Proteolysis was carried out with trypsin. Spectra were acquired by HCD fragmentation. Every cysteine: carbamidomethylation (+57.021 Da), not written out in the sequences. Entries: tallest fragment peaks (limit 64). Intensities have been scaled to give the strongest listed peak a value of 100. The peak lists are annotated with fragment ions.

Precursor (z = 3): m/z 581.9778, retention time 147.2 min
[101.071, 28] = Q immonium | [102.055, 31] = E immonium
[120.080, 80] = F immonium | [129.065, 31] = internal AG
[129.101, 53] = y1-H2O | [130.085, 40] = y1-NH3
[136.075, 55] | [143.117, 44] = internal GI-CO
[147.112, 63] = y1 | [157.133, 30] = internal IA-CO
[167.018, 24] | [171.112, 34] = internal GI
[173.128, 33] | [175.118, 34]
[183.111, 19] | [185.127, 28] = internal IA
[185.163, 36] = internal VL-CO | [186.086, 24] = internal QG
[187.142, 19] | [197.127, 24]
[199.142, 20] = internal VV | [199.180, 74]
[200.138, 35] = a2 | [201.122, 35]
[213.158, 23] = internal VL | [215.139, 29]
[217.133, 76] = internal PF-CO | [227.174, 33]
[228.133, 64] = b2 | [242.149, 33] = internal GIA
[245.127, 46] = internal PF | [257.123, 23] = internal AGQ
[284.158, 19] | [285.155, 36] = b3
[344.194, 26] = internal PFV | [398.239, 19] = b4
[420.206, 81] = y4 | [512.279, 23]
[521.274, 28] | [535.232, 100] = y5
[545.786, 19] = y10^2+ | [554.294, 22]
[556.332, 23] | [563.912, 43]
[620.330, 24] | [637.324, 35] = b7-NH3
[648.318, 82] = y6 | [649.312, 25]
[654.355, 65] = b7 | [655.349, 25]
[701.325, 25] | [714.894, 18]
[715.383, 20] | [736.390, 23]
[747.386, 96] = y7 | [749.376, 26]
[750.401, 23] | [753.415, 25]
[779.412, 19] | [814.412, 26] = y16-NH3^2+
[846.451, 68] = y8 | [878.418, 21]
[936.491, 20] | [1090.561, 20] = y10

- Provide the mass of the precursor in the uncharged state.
  1742.912 Da, where the mass equals 3 times (m/z − 1.00728).

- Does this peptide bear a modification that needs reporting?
  Yes, the peptide bears deamidation on N13.

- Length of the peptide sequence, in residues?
  The peptide is 17 residues long.

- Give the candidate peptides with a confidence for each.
  VQGIAGQPFVVLN[+0.9840]SGEK
Posterior probability: 99%

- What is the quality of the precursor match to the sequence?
  With a calculated m/z of 581.9807, the error comes to -5.0 ppm.

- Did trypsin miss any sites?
  No, none.

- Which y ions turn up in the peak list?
  y1, y4, y5, y6, y7, y8 and y10.